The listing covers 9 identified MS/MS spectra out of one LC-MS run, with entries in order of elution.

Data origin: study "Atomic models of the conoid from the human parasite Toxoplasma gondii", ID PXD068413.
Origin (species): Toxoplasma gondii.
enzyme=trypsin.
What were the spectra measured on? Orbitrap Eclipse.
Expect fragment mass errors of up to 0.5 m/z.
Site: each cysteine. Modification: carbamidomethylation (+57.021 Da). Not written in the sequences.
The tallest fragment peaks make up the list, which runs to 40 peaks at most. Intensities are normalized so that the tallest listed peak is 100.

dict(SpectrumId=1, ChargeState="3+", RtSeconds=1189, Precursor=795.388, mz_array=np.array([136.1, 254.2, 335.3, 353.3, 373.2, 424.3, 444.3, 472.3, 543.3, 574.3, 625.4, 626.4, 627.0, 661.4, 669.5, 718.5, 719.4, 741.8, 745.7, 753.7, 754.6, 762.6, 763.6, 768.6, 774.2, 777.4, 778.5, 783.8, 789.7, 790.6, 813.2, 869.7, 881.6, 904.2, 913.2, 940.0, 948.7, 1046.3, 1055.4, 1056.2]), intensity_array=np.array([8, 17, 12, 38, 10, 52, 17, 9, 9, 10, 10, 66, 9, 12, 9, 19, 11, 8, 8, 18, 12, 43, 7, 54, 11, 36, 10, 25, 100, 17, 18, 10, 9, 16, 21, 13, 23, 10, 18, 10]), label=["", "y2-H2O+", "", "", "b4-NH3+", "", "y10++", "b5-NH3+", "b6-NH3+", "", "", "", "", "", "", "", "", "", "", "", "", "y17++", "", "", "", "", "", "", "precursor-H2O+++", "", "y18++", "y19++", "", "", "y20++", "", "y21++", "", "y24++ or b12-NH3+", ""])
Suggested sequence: QM(+15.99)GGVASLTPGGGRPDGGGGSGSRPR
Confidence: 90%
Calculated monoisotopic mass: 2383.1411 Da
Cleavages seen: 6 of 25
Protein match: Transmembrane protein (TGME49_316600, A0A125YXH0)
Protein's organism: Toxoplasma gondii
Observed mass: 2383.142 Da

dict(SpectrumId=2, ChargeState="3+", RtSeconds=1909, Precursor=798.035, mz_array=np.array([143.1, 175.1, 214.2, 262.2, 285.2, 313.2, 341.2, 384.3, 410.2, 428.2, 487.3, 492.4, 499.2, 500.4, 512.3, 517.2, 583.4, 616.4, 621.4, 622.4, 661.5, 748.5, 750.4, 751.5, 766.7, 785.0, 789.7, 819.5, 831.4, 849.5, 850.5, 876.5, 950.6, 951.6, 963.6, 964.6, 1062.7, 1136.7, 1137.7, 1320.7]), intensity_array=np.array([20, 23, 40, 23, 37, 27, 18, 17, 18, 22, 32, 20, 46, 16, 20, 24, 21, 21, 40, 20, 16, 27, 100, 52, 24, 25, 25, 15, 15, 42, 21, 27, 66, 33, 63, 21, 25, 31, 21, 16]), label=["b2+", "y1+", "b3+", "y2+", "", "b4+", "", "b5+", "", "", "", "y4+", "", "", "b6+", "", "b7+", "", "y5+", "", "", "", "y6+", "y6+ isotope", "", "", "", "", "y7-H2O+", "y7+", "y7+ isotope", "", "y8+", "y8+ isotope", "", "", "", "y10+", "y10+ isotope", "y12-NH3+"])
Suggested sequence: AAAVAQAGAGSAESNGETVEETESR
Confidence: 99%
Calculated monoisotopic mass: 2391.0786 Da
Cleavages seen: 14 of 24
Protein match: Transmembrane protein (TGME49_250900, A0A125YY36)
Protein's organism: Toxoplasma gondii
Observed mass: 2391.083 Da

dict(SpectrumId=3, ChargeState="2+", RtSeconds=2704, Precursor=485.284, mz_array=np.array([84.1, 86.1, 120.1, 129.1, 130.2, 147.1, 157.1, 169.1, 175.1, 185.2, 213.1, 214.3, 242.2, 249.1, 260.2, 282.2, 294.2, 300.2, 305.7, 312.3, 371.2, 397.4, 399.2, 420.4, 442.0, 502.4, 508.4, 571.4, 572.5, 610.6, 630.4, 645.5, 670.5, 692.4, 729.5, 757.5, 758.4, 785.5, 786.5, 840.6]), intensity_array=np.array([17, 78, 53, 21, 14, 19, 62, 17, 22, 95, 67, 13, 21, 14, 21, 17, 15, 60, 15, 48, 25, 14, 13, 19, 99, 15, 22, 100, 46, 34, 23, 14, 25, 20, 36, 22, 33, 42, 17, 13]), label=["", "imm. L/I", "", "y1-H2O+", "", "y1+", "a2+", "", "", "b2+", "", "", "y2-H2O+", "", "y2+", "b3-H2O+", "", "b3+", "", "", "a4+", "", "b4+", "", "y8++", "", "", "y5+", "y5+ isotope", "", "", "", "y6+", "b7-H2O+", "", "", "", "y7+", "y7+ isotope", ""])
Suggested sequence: SPDVPTIIK
Confidence: 99%
Calculated monoisotopic mass: 968.5542 Da
Cleavages seen: 6 of 8
Protein match: Uncharacterized protein (TGME49_200330, A0A125YJ55)
Protein's organism: Toxoplasma gondii
Observed mass: 968.553 Da

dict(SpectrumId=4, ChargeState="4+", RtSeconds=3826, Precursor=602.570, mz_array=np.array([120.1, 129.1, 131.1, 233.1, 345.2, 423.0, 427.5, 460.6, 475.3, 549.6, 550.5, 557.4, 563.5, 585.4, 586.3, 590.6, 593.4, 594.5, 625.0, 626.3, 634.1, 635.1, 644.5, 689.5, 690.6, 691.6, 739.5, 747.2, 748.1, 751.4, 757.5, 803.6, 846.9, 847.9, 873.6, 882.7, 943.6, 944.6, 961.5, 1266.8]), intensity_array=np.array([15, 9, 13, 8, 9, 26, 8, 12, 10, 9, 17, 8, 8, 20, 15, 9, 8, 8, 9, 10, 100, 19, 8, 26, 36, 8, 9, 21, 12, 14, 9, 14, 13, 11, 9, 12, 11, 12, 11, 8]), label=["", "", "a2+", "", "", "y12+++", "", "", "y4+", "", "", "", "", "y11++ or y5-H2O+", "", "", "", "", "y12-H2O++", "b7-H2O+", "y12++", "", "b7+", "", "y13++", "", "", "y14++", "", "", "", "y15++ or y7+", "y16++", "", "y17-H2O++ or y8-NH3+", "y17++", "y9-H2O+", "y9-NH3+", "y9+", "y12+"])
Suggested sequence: SAPTSSLASLLLPAHASEAKNEGR
Confidence: 90%
Calculated monoisotopic mass: 2406.2503 Da
Cleavages seen: 7 of 23
Protein match: ABC transporter transmembrane region domain-containing protein (TGME49_209190, A0A125YYJ9)
Protein's organism: Toxoplasma gondii
Observed mass: 2406.251 Da

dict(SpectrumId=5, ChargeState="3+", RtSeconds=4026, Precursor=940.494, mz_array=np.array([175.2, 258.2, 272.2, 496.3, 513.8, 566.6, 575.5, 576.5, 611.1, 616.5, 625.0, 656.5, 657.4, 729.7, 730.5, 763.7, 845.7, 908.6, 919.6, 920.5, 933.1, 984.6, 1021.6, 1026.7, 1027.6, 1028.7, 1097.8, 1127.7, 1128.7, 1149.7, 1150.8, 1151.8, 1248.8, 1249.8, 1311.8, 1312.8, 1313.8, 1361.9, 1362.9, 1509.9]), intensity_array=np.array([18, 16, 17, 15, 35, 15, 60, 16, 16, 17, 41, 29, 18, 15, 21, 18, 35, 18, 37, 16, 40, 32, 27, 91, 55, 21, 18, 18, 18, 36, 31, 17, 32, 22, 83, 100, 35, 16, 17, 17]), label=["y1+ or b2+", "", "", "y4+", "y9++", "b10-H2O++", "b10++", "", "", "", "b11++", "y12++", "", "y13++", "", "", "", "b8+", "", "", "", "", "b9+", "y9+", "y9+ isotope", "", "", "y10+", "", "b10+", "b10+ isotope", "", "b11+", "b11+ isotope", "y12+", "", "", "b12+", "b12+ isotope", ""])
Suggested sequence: SSIIQQHNLQVIM(+15.99)PSTPANTFHALR
Confidence: 90%
Calculated monoisotopic mass: 2818.4548 Da
Cleavages seen: 9 of 24
Protein match: 2-oxoglutarate dehydrogenase, mitochondrial (TGME49_244200, S8F732)
Protein's organism: Toxoplasma gondii
Observed mass: 2818.460 Da

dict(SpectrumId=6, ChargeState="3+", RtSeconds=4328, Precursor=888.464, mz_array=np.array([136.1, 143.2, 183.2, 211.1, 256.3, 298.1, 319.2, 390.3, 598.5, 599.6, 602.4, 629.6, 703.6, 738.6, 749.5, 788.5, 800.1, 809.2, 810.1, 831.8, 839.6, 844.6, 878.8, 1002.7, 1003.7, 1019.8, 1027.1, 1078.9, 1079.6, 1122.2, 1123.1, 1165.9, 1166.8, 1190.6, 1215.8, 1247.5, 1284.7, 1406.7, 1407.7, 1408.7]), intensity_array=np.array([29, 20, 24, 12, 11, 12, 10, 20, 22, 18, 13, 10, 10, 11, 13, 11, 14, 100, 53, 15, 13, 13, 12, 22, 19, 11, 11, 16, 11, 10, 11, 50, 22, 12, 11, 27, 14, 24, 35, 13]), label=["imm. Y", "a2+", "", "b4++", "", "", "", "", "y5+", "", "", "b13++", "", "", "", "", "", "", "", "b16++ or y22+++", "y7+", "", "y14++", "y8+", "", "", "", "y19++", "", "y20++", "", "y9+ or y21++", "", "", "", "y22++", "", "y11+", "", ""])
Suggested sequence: AVYSSGASKGDSM(+15.99)LQYYLQPLLKK
Confidence: 90%
Calculated monoisotopic mass: 2662.3676 Da
Cleavages seen: 8 of 23
Protein match: acid phosphatase (GAP50, A0A125YT84)
Protein's organism: Toxoplasma gondii
Observed mass: 2662.370 Da

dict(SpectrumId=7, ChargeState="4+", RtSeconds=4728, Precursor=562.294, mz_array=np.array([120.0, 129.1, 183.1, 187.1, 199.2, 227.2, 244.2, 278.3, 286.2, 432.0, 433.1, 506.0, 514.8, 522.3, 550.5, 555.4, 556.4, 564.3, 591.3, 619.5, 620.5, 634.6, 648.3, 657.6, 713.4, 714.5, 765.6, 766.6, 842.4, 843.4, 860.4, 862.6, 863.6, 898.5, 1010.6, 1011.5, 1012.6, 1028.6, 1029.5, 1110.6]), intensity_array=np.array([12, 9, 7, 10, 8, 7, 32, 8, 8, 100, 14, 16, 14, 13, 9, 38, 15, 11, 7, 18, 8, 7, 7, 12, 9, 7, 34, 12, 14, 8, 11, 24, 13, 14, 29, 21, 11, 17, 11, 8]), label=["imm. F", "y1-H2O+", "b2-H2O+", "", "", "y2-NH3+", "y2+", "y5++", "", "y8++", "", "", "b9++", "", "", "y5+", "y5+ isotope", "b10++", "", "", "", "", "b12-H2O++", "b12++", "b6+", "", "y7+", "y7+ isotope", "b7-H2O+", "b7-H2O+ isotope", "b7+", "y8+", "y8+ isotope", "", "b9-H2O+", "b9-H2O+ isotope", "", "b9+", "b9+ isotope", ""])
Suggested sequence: EAEM(+15.99)VHFPAVEGAPPLPTIPK
Confidence: 90%
Calculated monoisotopic mass: 2245.1453 Da
Cleavages seen: 9 of 20
Protein match: Alveolin domain containing intermediate filament IMC1 (ALV1, A0A125YFV7)
Protein's organism: Toxoplasma gondii
Observed mass: 2245.147 Da

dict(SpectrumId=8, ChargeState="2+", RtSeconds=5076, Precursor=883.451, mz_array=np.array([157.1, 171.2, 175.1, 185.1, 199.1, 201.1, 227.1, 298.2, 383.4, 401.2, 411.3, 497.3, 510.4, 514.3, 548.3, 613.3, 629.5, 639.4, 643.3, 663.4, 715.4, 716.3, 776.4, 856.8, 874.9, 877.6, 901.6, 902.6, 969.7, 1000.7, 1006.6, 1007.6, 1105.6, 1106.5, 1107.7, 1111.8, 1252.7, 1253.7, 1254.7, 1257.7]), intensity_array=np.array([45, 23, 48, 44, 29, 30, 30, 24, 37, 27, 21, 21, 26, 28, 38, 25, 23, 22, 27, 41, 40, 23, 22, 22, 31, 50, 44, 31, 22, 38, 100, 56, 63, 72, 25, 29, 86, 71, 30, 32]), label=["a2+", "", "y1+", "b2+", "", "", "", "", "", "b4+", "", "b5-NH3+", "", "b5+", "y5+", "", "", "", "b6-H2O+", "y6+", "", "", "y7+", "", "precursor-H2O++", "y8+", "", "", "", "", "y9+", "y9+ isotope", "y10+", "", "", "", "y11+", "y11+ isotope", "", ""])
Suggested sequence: ALESLFVETLDTSNAR
Confidence: 99%
Calculated monoisotopic mass: 1764.8894 Da
Cleavages seen: 10 of 15
Protein match: Phospholipase D active site domain-containing protein (TGME49_309940, S8GCW7)
Protein's organism: Toxoplasma gondii
Observed mass: 1764.887 Da

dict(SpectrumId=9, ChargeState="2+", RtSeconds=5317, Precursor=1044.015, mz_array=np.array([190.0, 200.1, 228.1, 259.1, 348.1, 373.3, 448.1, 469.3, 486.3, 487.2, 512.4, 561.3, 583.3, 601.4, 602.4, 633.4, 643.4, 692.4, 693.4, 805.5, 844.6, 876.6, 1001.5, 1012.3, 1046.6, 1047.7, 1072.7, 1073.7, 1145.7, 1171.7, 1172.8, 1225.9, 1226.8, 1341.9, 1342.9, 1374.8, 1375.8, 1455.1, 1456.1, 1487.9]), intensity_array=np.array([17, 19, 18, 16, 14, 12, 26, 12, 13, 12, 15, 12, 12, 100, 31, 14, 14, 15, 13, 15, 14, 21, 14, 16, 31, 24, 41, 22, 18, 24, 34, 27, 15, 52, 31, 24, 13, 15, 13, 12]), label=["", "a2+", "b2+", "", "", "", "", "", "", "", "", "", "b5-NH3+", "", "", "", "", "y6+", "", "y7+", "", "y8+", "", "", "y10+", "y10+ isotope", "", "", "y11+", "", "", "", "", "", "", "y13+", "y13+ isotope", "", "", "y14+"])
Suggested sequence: NIDEQLNDVGLALSEATER
Confidence: 90%
Calculated monoisotopic mass: 2086.0178 Da
Cleavages seen: 8 of 18
Protein match: Nucleoporin NSP1-like C-terminal domain-containing protein (TGME49_273850, S8EZ04)
Protein's organism: Toxoplasma gondii
Observed mass: 2086.015 Da